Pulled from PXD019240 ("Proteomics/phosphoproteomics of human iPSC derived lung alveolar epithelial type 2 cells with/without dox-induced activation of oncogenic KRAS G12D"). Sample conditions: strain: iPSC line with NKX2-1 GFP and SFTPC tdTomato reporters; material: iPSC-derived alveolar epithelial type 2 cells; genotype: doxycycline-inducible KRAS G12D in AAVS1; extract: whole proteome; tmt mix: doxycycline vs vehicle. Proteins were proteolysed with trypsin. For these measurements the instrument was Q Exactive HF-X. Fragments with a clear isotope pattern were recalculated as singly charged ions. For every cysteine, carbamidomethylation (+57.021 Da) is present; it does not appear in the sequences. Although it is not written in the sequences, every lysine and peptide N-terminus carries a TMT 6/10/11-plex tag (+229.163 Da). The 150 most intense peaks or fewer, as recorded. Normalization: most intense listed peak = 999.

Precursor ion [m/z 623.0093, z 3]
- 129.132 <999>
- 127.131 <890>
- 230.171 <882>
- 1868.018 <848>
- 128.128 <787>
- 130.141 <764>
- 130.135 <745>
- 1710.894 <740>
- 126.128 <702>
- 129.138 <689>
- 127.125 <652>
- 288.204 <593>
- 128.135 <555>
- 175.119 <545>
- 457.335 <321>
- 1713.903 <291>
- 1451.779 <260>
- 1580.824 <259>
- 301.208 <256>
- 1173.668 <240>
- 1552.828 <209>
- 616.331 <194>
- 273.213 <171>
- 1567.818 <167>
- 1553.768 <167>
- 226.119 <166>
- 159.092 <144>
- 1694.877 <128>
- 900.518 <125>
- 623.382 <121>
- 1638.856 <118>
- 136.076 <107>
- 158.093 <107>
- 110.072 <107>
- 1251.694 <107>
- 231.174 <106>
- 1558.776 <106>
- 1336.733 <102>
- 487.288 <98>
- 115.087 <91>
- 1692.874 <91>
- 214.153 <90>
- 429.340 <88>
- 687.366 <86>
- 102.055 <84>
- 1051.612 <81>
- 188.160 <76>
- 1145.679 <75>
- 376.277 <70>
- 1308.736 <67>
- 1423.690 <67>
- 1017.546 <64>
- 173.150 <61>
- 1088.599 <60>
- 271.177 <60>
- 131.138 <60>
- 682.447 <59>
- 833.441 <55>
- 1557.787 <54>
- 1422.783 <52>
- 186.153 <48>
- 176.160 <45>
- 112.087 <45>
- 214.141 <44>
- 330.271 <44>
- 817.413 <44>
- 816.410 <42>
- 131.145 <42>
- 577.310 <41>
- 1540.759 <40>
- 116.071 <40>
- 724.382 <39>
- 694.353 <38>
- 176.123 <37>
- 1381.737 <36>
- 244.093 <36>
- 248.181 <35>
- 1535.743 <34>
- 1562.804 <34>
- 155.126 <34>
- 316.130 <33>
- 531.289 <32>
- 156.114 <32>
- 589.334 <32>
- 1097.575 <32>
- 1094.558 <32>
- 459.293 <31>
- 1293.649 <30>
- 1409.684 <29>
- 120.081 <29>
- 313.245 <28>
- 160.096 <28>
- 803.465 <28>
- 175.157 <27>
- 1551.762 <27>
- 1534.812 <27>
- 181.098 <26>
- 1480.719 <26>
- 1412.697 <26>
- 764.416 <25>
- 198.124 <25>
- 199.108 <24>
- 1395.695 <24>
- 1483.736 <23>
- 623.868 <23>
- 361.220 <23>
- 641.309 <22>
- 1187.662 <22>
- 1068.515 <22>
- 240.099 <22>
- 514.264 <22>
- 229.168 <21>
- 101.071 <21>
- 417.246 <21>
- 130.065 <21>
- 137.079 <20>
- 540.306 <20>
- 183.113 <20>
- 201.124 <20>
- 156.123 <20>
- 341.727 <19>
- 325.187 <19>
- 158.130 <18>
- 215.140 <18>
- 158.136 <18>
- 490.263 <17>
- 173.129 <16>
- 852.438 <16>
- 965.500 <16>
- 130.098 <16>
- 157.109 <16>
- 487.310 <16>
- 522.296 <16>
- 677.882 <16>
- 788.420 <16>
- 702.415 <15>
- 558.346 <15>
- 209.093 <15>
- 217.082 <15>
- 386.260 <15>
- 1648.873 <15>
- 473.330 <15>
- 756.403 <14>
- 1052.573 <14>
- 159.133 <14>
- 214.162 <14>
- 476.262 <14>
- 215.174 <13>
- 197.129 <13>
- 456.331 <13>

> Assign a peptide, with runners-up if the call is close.
AWEAEKYNEIR
Confidence in the match: confident
Alternatives: nothing close

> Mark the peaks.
[(102.06, "Imm-E"), (112.09, "Imm-R-NH3"), (126.13, "reporter"), (127.13, "reporter"), (127.13, "reporter"), (128.13, "reporter"), (128.14, "reporter"), (129.13, "reporter"), (129.14, "reporter"), (130.14, "reporter"), (130.14, "reporter"), (131.14, "reporter"), (131.15, "reporter"), (136.08, "Imm-Y"), (137.08, "Imm-Y M+1"), (157.11, "y1-H2O"), (158.09, "y1-NH3"), (159.09, "Imm-W"), (160.10, "Imm-W M+1"), (175.12, "y1"), (176.12, "y1 M+1"), (230.17, "tag ion"), (231.17, "tag ion M+1"), (271.18, "y2-NH3"), (273.21, "a1"), (288.20, "y2"), (301.21, "b1"), (417.25, "y3"), (459.29, "a2"), (487.29, "b2"), (514.26, "y4-NH3"), (531.29, "y4"), (558.35, "internal AEK"), (616.33, "b3"), (687.37, "b4"), (694.35, "y5"), (764.42, "internal EKYN"), (788.42, "a5"), (816.41, "b5"), (817.41, "b5 M+1"), (1051.61, "y6"), (1145.68, "a6"), (1173.67, "b6"), (1251.69, "y8"), (1308.74, "a7"), (1336.73, "b7"), (1562.80, "b9-NH3")]

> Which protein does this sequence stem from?
Myomegalin (PDE4DIP, Q5VU43), residues 420 to 430.